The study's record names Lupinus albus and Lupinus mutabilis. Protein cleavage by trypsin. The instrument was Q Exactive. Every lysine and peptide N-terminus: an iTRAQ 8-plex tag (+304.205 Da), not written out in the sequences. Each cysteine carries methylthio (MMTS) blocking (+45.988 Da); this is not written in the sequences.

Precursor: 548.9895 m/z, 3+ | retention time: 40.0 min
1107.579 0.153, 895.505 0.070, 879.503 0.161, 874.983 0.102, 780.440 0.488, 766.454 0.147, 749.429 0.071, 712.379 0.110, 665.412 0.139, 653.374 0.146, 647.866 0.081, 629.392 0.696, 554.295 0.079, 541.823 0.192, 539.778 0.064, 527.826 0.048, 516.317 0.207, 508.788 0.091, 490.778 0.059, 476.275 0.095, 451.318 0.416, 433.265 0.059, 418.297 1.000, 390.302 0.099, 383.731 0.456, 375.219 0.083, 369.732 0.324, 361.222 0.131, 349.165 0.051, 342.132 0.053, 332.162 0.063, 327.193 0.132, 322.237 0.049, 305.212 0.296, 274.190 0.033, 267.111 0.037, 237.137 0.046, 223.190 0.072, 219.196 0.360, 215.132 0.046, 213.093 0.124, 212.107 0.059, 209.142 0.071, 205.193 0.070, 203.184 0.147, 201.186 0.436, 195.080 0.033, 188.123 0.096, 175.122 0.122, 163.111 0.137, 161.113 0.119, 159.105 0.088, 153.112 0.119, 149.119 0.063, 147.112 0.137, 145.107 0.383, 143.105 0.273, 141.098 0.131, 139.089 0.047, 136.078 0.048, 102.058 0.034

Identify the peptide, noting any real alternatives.
LPNHVDDVK, 99%

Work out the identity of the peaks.
237.137 = int HV, 305.212 = whole tag, 349.165 = int PNH, 375.219 = b4-NH3++, 383.731 = b4++, 390.302 = a1+, 418.297 = b1+, 433.265 = b5++, 451.318 = y1+, 490.778 = b6++, 508.788 = y6++, 539.778 = b7-NH3++, 629.392 = b3+, 665.412 = y3+, 749.429 = b4-NH3+, 766.454 = b4+, 780.440 = y4+, 879.503 = y5+

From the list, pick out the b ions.
b1, b3, b4, b5 and b6.